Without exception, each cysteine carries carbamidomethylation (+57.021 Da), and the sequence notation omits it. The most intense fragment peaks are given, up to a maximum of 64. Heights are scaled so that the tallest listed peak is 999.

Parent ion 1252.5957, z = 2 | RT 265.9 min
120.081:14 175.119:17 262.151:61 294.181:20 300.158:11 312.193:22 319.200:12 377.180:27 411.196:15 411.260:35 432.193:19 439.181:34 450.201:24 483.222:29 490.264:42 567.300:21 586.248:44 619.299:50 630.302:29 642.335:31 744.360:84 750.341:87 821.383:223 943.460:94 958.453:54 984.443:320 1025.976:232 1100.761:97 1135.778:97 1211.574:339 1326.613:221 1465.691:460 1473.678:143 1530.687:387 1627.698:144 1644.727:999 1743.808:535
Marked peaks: {"120.081": "F immonium", "175.119": "y1", "262.151": "y2", "294.181": "int PTL-H2O", "300.158": "int TPT", "312.193": "int PTL", "377.180": "y3", "411.260": "int PTLV", "432.193": "b4-H2O", "450.201": "b4", "490.264": "y4", "619.299": "y5", "744.360": "b7-NH3", "750.341": "y6", "821.383": "y7", "984.443": "y8", "1211.574": "y10", "1326.613": "y11", "1473.678": "y12", "1530.687": "y13", "1627.698": "y14-NH3", "1644.727": "y14", "1743.808": "y15"}
Candidate peptides:
- FSNTPTLVNGFDNLYAMEIDSR | 99%
Elemental formula: C110H166N28O37S
Precursor mass error: +3.2 ppm
Explained intensity: 75%
Cleavages seen: 15 of 21
Protein: ATPase ASNA1 homolog (TGVEG_231190, B9PGU1)
Protein's organism: Toxoplasma gondii
Measured neutral mass: 2503.177 Da
Order not fixed by the main ion series: F1-T4, P5-L7, N13-L14

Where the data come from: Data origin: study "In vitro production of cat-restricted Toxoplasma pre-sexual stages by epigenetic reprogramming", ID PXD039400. The study covers Homo sapiens and Toxoplasma gondii RH. Recorded for this sample: strain: RH AP2XII-1 mAID / AP2XI-2 mAID; material: infected human foreskin fibroblast cells; genotype: AP2XII-1 and AP2XI-2 conditional double knockdown (auxin-inducible degron); treatment: indole-3-acetic acid (AP2 depletion); time: 48 h; medium: DMEM with 10% fetal bovine serum. The digesting enzyme was trypsin. Data were collected on Q Exactive HF.